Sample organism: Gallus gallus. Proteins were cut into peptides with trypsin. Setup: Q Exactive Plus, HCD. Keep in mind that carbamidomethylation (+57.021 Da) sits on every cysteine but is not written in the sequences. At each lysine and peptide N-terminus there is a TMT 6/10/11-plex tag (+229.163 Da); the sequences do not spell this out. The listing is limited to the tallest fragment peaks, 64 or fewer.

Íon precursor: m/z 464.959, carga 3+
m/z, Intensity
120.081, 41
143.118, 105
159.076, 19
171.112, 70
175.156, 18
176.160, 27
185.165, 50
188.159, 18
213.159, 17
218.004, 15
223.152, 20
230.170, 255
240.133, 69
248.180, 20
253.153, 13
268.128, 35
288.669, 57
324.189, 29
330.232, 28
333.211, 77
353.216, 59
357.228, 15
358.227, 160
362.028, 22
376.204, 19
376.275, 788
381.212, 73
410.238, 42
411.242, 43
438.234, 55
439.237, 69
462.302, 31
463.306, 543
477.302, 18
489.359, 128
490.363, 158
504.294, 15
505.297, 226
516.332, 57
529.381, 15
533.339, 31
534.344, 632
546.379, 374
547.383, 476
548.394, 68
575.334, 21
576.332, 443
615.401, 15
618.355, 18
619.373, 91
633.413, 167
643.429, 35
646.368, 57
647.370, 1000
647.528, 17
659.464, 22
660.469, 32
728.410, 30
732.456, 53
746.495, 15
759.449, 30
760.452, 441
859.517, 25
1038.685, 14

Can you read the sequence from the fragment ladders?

Given a precursor m/z of 464.959 and a charge of 3+, the neutral mass equals 1391.855 Da.

Start at 19.018 (water plus a proton) and follow the y series from the C-terminus:
y1 376.275: +357.257 = K(+229.16)
y2 463.306: +87.031 = S
y3 534.344: +71.038 = A
y4 633.413: +99.069 = V
y5 746.495: +113.082 = L/I
The last y ion falls 646.37 short of MH+, which corresponds to a gap (residues unknown)

b ions in order from the N-terminus, measured from a proton (1.007):
b1 358.227: +357.220 = Q with the terminal +229.16
b2 505.297: +147.070 = F
b3 576.332: +71.035 = A
b4 647.370: +71.038 = A
b5 760.452: +113.082 = L/I
b6 859.517: +99.065 = V
Last b ion to whole peptide (MH+, less water): 515.33 = a gap (residues unknown)

Calculated mass 1391.854 Da; matched peptide QFAALVASK. The ladders do not distinguish L from I.

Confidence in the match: 99%
Interpreted peaks: imm F 120.081 | internal VA-CO 143.118 | internal AS 159.076 | internal VA 171.112 | internal LV-CO 185.165 | internal LV 213.159 | y2-H2O++ 223.152 | tag ion 230.170 | a1+ 330.232 | b1+ 358.227 | y1+ 376.275 | y2+ 463.306 | a2+ 477.302 | b2+ 505.297 | y3-H2O+ 516.332 | y3+ 534.344 | b3+ 576.332 | y4-H2O+ 615.401 | a4+ 619.373 | y4+ 633.413 | b4+ 647.370 | a5+ 732.456 | y5+ 746.495 | b5+ 760.452 | b6+ 859.517